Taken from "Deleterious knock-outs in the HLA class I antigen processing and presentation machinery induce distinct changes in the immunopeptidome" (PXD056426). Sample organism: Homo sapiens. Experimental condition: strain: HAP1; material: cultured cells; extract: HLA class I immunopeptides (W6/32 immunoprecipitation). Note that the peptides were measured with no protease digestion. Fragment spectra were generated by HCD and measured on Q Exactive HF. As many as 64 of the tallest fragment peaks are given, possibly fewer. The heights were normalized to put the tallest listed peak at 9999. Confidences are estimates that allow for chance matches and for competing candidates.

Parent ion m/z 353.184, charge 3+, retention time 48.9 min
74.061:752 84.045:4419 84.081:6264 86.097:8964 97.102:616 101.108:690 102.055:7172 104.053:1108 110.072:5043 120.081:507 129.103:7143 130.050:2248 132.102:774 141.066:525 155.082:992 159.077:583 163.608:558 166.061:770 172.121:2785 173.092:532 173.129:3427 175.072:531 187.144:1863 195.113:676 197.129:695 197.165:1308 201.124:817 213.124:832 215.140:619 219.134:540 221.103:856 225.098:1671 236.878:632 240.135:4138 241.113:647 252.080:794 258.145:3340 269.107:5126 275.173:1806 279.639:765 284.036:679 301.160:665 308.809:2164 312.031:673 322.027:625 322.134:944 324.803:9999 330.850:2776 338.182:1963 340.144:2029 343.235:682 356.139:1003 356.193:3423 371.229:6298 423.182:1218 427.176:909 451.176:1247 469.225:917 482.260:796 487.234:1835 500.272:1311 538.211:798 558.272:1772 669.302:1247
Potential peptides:
- KEIEAMHSL (prob. 0.99)
Modifications: none | Calculated monoisotopic mass: 1056.5274 Da | Matched intensity: 53% | Backbone bonds with an ion: 7 of 8 | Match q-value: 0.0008 | Protein match: Lysine-specific demethylase 5A (KDM5A, P29375) | Residues: 1136-1144 | Taxon: Homo sapiens | Observed mass: 1056.530 Da | Stretches of unproven order: K1-E2
Annotation:
74.061:752[?] 84.045:4419[immonium E-H2O] 84.081:6264[immonium K-NH3] 86.097:8964[immonium L/I] 97.102:616[?] 101.108:690[a1+] 102.055:7172[immonium E] 104.053:1108[immonium M] 110.072:5043[immonium H] 120.081:507[?] 129.103:7143[?] 130.050:2248[?] 132.102:774[y1+] 141.066:525[?] 155.082:992[?] 159.077:583[?] 163.608:558[?] 166.061:770[?] 172.121:2785[?] 173.092:532[?] 173.129:3427[?] 175.072:531[?] 187.144:1863[?] 195.113:676[?] 197.129:695[?] 197.165:1308[?] 201.124:817[y2-H2O+] 213.124:832[?] 215.140:619[?] 219.134:540[y2+] 221.103:856[?] 225.098:1671[?] 236.878:632[?] 240.135:4138[b2-H2O+] 241.113:647[?] 252.080:794[?] 258.145:3340[b2+] 269.107:5126[?] 275.173:1806[?] 279.639:765[y5++] 284.036:679[?] 301.160:665[?] 308.809:2164[?] 312.031:673[?] 322.027:625[?] 322.134:944[?] 324.803:9999[?] 330.850:2776[?] 338.182:1963[y3-H2O+] 340.144:2029[internal AMH] 343.235:682[a3+] 356.139:1003[internal MHS] 356.193:3423[y3+] 371.229:6298[b3+] 423.182:1218[?] 427.176:909[internal AMHS] 451.176:1247[?] 469.225:917[y4-H2O+] 482.260:796[b4-H2O+] 487.234:1835[y4+] 500.272:1311[b4+] 538.211:798[?] 558.272:1772[y5+] 669.302:1247[y6-H2O+]